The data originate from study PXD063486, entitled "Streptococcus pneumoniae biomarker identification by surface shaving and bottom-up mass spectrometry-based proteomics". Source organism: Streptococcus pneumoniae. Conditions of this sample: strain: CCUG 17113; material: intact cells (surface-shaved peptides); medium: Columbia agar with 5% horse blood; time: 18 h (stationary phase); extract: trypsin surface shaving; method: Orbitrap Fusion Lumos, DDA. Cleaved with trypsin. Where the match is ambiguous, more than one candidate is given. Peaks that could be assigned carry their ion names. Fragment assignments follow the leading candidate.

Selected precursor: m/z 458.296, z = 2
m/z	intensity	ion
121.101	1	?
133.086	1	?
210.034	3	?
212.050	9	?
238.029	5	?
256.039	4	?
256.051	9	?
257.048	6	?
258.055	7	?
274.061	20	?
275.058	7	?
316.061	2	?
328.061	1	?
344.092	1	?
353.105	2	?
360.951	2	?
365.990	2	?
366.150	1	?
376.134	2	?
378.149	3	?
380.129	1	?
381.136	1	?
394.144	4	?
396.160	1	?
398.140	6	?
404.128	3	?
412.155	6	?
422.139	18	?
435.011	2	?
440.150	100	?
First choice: unknown